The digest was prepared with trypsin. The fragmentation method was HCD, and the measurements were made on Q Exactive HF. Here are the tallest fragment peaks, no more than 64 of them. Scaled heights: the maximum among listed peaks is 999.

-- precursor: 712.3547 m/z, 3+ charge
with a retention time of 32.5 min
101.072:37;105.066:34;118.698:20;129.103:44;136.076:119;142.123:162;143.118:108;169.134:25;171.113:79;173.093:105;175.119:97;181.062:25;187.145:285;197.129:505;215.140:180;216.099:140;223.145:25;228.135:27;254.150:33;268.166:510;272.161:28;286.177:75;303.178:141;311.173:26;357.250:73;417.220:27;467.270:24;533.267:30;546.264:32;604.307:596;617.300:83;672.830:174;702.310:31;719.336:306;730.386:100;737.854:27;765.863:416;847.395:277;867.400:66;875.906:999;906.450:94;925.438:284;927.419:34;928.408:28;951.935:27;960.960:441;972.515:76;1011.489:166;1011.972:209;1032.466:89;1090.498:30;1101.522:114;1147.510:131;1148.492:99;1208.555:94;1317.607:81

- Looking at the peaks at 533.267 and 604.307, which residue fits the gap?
  Observed 71.040, residue mass 71.037, matched to alanine (A).

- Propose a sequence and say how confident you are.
  ITAVGYGESRPVADN[+0.9840]ATEAGR (prob. 0.90)

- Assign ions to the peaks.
  175.119 y1; 303.178 y3; 533.267 y5; 604.307 y6; 719.336 y7; 1101.522 y11; 672.830 y13++; 765.863 y15++; 847.395 y16++; 875.906 y17++; 925.438 y18++; 617.300 y18+++; 960.960 y19++; 1011.489 y20++; 215.140 b2; 286.177 b3; 702.310 y7-NH3; 867.400 y17-NH3++; 197.129 b2-H2O; 268.166 b3-H2O; 187.145 a2; 143.118 internal AV-CO; 171.113 internal AV; 173.093 internal TA; 228.135 internal AVG; 254.150 internal TAV-H2O; 272.161 internal TAV; 136.076 Y immonium